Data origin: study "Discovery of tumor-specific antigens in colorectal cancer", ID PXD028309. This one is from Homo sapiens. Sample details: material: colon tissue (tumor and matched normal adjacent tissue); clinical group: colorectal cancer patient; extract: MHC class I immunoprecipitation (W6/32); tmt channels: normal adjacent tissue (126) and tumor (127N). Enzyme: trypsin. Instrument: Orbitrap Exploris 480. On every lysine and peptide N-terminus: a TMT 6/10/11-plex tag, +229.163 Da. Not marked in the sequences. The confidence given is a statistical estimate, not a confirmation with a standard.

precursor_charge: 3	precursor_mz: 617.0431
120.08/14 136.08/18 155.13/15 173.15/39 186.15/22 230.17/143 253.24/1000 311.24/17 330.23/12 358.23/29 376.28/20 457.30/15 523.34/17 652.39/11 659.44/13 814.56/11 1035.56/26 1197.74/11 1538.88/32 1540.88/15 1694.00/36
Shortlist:
1) QVKGPTQEFK | 90%
Modified residues: only the fixed ones
Chemical formula: C76[13C]12H144N17[15N]3O22
Monoisotopic mass: 1848.1078 Da
Explained intensity: 20%
Backbone bonds with an ion: 6 of 9
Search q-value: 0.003
Neutral mass: 1848.107 Da
Peptide ends: one end was not made by the enzyme
Peak annotations: 376.28 = y1 | 523.34 = y2 | 652.39 = y3 | 1035.56 = y7 | 358.23 = b1 | 457.30 = b2 | 814.56 = b3 | 1197.74 = b7 | 330.23 = a1 | 120.08 = F immonium | 230.17 = whole tag